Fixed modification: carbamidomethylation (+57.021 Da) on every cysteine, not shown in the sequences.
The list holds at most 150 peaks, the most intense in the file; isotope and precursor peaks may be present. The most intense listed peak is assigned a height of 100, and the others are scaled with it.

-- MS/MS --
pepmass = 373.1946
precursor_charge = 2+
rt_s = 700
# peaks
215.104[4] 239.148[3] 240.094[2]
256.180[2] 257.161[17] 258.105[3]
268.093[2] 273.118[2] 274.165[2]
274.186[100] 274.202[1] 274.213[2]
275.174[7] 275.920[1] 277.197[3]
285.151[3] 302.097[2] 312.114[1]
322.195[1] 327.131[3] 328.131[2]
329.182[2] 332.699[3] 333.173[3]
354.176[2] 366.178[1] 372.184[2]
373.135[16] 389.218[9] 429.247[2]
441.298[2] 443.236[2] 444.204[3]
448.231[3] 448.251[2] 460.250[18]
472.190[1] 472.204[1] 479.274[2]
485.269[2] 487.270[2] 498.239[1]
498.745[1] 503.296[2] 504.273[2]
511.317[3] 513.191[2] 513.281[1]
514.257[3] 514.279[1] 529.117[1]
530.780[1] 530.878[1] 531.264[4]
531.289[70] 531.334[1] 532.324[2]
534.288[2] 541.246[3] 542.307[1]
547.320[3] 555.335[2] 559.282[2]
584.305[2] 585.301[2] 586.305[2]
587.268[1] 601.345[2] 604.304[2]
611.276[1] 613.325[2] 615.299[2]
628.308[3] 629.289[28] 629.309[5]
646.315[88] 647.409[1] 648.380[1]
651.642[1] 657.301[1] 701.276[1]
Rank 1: VDAADVR (near certain, 99%)
Monoisotopic mass: 744.3766 Da
Precursor error: -2.6 ppm
Share of listed intensity explained: 72%
Cleavages seen: 5 of 6
Species: Caulobacter vibrioides
Marked peaks:
274.186 → y2
389.218 → y3
460.250 → y4
531.289 → y5
646.315 → y6
215.104 → b2
472.204 → b5
257.161 → y2-NH3
513.281 → y5-H2O
514.257 → y5-NH3
628.308 → y6-H2O
629.289 → y6-NH3
373.135 → internal DAAD

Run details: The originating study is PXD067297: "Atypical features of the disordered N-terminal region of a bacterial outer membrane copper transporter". Organism: Caulobacter vibrioides NA1000. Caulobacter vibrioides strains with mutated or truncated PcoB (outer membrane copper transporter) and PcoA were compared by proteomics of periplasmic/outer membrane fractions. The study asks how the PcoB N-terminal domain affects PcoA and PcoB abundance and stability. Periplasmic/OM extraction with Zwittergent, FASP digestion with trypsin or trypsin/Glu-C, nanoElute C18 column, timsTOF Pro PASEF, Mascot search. Sample details: strain: NA1000; medium: PYE. Protease: trypsin. Note that the instrument was timsTOF Pro.